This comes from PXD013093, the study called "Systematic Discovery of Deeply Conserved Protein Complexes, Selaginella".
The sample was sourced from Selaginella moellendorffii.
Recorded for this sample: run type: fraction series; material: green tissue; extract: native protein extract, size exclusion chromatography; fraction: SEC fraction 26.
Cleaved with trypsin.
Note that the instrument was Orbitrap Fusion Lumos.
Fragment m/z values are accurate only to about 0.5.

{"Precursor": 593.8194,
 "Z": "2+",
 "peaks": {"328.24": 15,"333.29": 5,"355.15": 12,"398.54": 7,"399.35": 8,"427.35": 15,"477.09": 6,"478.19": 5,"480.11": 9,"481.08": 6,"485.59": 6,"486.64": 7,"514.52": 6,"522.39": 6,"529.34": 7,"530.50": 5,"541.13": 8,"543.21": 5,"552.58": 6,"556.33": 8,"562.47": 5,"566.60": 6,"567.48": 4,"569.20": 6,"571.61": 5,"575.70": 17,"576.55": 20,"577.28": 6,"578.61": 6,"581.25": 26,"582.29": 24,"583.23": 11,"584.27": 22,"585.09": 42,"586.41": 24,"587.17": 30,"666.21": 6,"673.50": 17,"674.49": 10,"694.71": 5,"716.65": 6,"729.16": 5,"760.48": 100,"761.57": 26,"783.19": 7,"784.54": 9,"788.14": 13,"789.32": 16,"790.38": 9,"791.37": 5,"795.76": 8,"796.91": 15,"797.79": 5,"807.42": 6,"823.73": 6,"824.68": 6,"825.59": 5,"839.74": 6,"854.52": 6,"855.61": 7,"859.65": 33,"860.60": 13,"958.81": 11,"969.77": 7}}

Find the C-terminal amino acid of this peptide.
Lysine, symbol K.

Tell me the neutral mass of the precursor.
In daltons, 1185.624, from (m/z − 1.00728) × 2.

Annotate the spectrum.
{"333.29": "y3 +DAK", "529.34": "y5 +PV", "586.41": "y6 +G", "673.50": "y7 +S", "760.48": "y8 +S", "859.65": "y9 +V", "480.11": "y10++ +V", "328.24": "b3 +LDV", "427.35": "b4 +V", "514.52": "b5 +S", "854.52": "b9", "399.35": "a4", "585.09": "p-H2O++", "674.49": "y7 iso1", "761.57": "y8 iso1", "860.60": "y9 iso1"}

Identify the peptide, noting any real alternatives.
LDVVSSGPVDAK, 99%

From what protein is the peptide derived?
Alpha-N-acetylglucosaminidase (SELMODRAFT_102402, D8RVI9), residues 411 to 422; number of other genes with the same peptide: 1.

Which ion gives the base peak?
m/z 760.48 is due to y8, that is, the last 8 residues (SSGPVDAK), charge 1+.